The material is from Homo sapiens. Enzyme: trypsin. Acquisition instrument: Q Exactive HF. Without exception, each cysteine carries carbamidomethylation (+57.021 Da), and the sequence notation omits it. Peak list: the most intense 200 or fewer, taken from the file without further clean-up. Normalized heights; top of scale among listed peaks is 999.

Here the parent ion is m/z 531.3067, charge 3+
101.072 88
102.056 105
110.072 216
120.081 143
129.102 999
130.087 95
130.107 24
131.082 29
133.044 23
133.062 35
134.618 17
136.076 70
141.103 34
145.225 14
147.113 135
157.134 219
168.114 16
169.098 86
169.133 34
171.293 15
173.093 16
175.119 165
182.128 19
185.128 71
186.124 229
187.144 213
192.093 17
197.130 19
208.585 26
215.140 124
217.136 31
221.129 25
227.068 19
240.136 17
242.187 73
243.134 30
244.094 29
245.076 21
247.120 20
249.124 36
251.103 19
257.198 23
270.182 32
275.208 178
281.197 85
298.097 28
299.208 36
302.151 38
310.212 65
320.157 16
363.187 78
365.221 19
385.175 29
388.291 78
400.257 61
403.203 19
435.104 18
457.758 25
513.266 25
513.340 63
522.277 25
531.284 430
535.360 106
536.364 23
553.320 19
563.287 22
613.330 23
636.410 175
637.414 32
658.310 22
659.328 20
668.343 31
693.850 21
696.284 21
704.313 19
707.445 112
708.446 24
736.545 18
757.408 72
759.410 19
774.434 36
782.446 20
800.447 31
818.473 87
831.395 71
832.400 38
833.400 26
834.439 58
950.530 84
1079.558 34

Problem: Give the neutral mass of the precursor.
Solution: It comes to 1590.898 Da, via (m/z − 1.00728) × 3.

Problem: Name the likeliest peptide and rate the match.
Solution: GKLTLEDQATFIKK
Reliability: 0.99

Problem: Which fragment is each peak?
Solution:
  101.072 Imm-Q
  102.056 Imm-E
  120.081 Imm-F
  129.102 y1-H2O+
  130.087 y1-NH3+
  130.107 y1-H2O+ iso1
  141.103 b3-H2O++
  147.113 y1+
  168.114 b2-H2O+
  169.098 b2-NH3+
  186.124 b2+
  257.198 y2-H2O+
  275.208 y2+
  281.197 b3-H2O+
  299.208 b3+
  388.291 y3+
  400.257 b4+
  513.340 b5+
  535.360 y4+
  536.364 y4+ iso1
  636.410 y5+
  637.414 y5+ iso1
  707.445 y6+
  708.446 y6+ iso1
  757.408 b7+
  818.473 y7-NH3+
  950.530 y8+

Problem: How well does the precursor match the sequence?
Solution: m/z calculated: 531.3066. Resulting error: +0.1 ppm.

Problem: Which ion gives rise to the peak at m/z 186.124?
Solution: Peak at m/z 186.124, assigned b2+: the first 2 residues (GK), charge 1+.